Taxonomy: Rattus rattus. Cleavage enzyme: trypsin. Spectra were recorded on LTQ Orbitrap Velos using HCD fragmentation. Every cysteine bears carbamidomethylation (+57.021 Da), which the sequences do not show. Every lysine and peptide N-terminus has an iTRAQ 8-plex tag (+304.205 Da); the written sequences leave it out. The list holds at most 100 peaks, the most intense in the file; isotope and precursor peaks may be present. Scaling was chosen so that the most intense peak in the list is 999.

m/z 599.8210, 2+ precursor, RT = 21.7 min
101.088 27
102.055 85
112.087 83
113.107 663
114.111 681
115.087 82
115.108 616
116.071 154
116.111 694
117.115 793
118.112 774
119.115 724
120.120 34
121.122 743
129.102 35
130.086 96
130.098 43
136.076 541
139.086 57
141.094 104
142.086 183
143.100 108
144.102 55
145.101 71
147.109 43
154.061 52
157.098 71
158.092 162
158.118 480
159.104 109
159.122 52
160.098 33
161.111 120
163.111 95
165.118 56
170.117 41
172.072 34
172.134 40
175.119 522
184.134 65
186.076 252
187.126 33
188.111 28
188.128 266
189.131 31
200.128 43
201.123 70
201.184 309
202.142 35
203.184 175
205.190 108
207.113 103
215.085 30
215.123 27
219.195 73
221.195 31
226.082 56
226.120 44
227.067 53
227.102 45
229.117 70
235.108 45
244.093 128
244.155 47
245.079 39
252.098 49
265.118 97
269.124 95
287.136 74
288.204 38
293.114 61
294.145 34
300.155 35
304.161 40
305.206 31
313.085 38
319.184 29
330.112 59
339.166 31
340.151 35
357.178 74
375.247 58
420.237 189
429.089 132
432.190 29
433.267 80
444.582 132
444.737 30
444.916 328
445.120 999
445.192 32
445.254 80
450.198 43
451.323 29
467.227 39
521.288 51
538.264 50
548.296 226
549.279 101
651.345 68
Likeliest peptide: QDLAYER (0.99)
Calculated mass: 1197.6297 Da; Source protein: Eukaryotic translation initiation factor 3 subunit L (Eif3l, A0A8I5ZLD0); Location: 89-95; Neutral mass: 1197.627 Da
Annotated peaks: 175.119 = y1 | 304.161 = y2 | 467.227 = y3 | 538.264 = y4 | 651.345 = y5 | 433.267 = b1 | 548.296 = b2 | 158.092 = y1-NH3 | 287.136 = y2-NH3 | 450.198 = y3-NH3 | 300.155 = internal DLA | 102.055 = immonium E | 112.087 = immonium R-NH3 | 136.076 = immonium Y | 305.206 = cleaved tag | 113.107 = reporter | 114.111 = reporter | 115.108 = reporter | 116.111 = reporter | 117.115 = reporter | 118.112 = reporter | 119.115 = reporter | 120.120 = reporter | 121.122 = reporter